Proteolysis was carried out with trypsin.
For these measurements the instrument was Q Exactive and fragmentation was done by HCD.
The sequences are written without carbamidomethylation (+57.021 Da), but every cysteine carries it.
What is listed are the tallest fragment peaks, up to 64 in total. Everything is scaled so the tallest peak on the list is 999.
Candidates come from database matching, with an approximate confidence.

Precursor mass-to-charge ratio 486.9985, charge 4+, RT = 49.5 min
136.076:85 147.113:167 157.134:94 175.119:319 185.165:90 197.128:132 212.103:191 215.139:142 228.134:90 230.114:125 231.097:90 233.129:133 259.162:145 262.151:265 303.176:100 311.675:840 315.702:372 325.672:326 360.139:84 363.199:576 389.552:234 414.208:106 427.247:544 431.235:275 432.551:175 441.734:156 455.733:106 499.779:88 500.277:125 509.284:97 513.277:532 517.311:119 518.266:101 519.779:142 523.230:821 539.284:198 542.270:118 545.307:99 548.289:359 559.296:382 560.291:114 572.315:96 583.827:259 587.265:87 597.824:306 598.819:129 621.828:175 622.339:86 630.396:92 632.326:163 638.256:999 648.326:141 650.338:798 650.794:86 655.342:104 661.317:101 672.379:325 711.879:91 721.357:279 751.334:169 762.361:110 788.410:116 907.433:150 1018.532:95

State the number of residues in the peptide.
17 residues.

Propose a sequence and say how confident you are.
AGRLDHPYKGVIDCTSR
Certainty: 99%

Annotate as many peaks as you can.
immonium Y = 136.076, y1 = 175.119, y2 = 262.151, b6(2+) = 325.672, y3 = 363.199, y11(3+) = 432.551, b8(2+) = 455.733, b5 = 513.277, y9(2+) = 518.266, b9(2+) = 519.779, y4 = 523.230, b10-H2O(2+) = 539.284, internal-PYKGV = 545.307, b10(2+) = 548.289, b11(2+) = 597.824, a6 = 622.339, b6-H2O = 632.326, y5 = 638.256, y11(2+) = 648.326, b6 = 650.338, b13(2+) = 711.879, y6 = 751.334, y8 = 907.433

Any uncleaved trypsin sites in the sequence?
2 missed, following R3 and K9.

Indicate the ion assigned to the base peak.
The peak at m/z 638.256 comes from y5, that is, the last 5 residues (DCTSR), charge 1+.

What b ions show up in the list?
b5, b6, b8, b9, b10, b11 and b13.

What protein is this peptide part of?
ADP/ATP translocase (NEMVEDRAFT_v1g239511, A7RN38), residues 46 to 62.